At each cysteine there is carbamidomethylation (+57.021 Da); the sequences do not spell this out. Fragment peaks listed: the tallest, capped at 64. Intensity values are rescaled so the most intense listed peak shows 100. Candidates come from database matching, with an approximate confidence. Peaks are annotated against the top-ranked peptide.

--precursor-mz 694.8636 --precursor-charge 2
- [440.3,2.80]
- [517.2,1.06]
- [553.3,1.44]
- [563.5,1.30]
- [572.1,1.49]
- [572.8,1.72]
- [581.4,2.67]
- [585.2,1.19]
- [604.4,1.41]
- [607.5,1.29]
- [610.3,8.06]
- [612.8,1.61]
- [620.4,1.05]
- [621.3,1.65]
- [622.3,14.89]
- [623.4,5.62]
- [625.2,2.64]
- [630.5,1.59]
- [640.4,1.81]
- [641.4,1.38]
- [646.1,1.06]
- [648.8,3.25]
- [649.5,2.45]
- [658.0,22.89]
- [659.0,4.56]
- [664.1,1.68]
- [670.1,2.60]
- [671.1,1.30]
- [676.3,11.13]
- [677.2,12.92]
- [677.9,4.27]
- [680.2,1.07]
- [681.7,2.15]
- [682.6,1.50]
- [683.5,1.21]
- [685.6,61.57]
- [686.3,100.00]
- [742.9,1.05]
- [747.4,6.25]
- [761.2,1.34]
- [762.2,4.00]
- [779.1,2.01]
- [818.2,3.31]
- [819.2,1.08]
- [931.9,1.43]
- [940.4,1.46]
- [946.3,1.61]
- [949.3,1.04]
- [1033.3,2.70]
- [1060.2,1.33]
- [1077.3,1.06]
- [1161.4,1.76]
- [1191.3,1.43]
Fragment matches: {"440.3": "y_3", "581.4": "y_10^2", "610.3": "y_5", "622.3": "y_11-H2O^2 or y_11-NH3^2", "625.2": "b_6-NH3", "685.6": "prec-H2O^2", "747.4": "y_6", "762.2": "b_7-NH3", "779.1": "b_7", "1033.3": "y_9"}
Proposed peptides:
1. QVQSQAHGLQMR(+6.02) (confidence 99%)
PTMs: a heavy SILAC label on R12; Chemical formula: C50[13C]6H95N21O18S; Calculated mass: 1387.7086 Da; Precursor error: +2.9 ppm; Share of listed intensity explained: 33%; Source protein: Structural maintenance of chromosomes protein 1A (Smc1a, Q9CU62); Position in protein: 700-711; Neutral mass: 1387.713 Da; Stretches of unproven order: Q1-V2, S4-A6, G8-L9, Q10-R12

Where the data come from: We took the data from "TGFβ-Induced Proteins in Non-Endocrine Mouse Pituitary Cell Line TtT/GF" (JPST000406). Material from Mus musculus was analysed. Sample details: strain: TtT/GF; material: cultured cells; silac mix: vehicle (light) and SB431542 TGFβ receptor I inhibitor (heavy); fraction: fraction 21. enzyme=trypsin. Instrument for these spectra: LTQ Orbitrap. Fragments were measured at unit resolution, so match them within 0.5 m/z.